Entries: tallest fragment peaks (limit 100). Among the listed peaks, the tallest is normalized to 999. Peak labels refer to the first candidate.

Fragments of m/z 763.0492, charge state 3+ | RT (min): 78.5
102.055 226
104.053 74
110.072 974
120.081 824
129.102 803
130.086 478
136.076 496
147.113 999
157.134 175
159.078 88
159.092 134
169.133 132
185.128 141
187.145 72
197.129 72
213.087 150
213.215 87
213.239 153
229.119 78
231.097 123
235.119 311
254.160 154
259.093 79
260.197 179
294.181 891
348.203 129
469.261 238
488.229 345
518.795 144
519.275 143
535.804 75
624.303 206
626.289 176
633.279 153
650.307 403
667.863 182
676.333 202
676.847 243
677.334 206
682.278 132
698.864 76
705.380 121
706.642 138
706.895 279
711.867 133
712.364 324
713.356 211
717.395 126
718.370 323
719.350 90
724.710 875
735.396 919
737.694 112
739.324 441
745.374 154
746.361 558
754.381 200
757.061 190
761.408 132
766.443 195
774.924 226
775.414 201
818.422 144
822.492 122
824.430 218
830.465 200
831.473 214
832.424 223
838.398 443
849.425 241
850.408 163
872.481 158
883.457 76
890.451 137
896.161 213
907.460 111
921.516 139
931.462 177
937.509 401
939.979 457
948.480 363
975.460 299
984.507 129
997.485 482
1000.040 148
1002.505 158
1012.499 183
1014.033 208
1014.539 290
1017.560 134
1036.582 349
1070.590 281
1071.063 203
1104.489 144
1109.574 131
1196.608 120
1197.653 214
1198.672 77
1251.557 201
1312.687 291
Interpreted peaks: 147.11 y1, 294.18 y2, 624.30 y5, 739.32 y6, 838.40 y7, 975.46 y8, 488.23 y8 2+, 1104.49 y9, 1251.56 y10, 626.29 y10 2+, 724.71 y19 3+, 213.09 b2, 824.43 b8, 937.51 b9, 469.26 b9 2+, 1036.58 b10, 518.80 b10 2+, 1312.69 b12, 774.92 b14 2+, 832.42 b15 2+, 939.98 b17 2+, 997.49 b18 2+, 129.10 y1-H2O, 130.09 y1-NH3, 931.46 b17-NH3 2+, 757.06 precursor-H2O 3+, 102.06 immonium E, 110.07 immonium H, 120.08 immonium F
Putative peptide: DPVSRTPALVFEHVN(+0.98)NTDFK
Confidence: 98%
Elemental formula: C102H155N27O33; Calculated monoisotopic mass: 2286.1281 Da; Share of listed intensity explained: 47%; Bonds covered: 13 of 19; Source protein: Casein kinase II subunit alpha (Csnk2a1, Q60737); Protein positions: 103-122; Species: Mus musculus; Residues whose order the peaks leave open: V3-A8, N16-T17

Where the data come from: Sample source (organism): Mus musculus. The sample: strain: C57BL/10J; extract: SDS lysate, MED FASP LysC and trypsin digest. The digest was prepared with trypsin. The fragmentation method was HCD, and the measurements were made on Q Exactive HF.